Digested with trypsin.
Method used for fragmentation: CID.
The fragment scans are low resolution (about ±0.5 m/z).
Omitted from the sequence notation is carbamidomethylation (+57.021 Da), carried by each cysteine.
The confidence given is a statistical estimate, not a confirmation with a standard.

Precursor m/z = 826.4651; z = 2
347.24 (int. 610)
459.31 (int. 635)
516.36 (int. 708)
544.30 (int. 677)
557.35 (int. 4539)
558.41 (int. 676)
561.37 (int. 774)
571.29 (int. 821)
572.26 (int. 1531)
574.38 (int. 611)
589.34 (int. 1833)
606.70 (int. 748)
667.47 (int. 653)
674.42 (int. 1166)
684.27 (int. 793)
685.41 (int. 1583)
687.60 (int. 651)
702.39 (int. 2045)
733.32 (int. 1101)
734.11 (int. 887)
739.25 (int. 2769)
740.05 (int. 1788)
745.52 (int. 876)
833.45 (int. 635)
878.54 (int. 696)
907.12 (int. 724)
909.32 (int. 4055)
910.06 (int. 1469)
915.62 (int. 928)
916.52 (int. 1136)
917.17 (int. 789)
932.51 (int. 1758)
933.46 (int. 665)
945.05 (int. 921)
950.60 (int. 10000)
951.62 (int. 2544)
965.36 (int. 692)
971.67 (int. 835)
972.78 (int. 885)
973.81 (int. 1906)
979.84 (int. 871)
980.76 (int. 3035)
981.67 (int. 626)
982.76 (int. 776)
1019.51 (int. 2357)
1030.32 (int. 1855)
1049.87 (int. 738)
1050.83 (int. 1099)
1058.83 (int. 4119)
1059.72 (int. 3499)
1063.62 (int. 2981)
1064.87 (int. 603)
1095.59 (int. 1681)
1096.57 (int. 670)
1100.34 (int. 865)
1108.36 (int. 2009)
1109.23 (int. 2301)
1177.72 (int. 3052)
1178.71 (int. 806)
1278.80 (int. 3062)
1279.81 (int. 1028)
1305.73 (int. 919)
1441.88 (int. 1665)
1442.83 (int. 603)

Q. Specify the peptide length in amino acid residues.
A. 14 residues long.

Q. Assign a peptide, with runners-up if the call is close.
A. LPYTNIMVYPLLSK - almost certain, 99%

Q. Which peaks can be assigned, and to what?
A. 347.24 -> y3; 557.35 -> y5; 950.60 -> y8; 1063.62 -> y9; 1177.72 -> y10; 1278.80 -> y11; 1441.88 -> y12; 589.34 -> b5; 702.39 -> b6; 833.45 -> b7; 932.51 -> b8; 1095.59 -> b9; 1305.73 -> b11; 571.29 -> b5-H2O; 572.26 -> b5-NH3; 684.27 -> b6-H2O; 685.41 -> b6-NH3; 561.37 -> a5; 674.42 -> a6; 558.41 -> y5 isotope; 951.62 -> y8 isotope; 1096.57 -> b9 isotope; 1178.71 -> y10 isotope; 1279.81 -> y11 isotope; 1442.83 -> y12 isotope

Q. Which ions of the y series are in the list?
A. y3, y5, y8, y9, y10, y11 and y12.